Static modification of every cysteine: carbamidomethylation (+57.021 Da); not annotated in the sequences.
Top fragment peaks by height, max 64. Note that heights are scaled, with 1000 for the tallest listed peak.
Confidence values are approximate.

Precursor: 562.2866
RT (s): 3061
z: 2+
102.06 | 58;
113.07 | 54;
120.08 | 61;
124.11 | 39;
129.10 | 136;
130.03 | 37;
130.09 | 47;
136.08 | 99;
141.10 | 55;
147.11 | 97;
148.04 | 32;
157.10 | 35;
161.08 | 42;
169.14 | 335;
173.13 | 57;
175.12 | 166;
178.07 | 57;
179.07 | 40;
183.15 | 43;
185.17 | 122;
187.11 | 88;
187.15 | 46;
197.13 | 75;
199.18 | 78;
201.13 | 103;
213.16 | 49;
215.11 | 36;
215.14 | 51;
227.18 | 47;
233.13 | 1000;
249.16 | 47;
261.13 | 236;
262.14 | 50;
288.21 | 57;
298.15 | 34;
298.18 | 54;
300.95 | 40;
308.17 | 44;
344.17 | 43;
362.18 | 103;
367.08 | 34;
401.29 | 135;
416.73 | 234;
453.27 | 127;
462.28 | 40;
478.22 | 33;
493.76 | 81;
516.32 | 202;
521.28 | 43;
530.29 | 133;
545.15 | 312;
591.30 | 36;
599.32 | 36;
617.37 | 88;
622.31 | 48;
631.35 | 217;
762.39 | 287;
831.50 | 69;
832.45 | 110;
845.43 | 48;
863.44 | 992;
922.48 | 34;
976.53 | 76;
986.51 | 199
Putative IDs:
  M(+15.99)ITMDDIIR (99%)
Formula: C46H82N12O16S2 | Theoretical neutral mass: 1122.5413 Da | Matched intensity: 54% | Cleavages seen: 8 of 8 | Protein match: Peptide deformylase (def, A0AAW9JYB0) | Residues: 1-9 | Protein's organism: Carnobacterium maltaromaticum | Residues whose order the peaks leave open: none
Peak annotations: 175.12 (y1), 288.21 (y2), 401.29 (y3), 516.32 (y4), 631.35 (y5), 762.39 (y6), 863.44 (y7), 976.53 (y8), 261.13 (b2), 362.18 (b3), 845.43 (y7-H2O), 197.13 (b2-CH4SO), 298.18 (b3-CH4SO), 344.17 (b3-H2O), 233.13 (a2), 530.29 (p-CH4SO²⁺), 187.15 (internal IT-CO), 199.18 (internal II-CO), 215.14 (internal IT), 227.18 (internal II)

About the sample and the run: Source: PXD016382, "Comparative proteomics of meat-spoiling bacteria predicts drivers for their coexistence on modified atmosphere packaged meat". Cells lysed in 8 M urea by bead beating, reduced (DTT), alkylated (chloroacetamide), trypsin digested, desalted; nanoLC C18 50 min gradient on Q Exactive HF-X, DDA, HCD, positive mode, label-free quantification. Experimental condition: material: bacterial cells; medium: meat simulation medium; time: exponential growth phase. The proteins underwent trypsin digestion. Peptides were fragmented with HCD and the spectra were recorded on Q Exactive HF-X.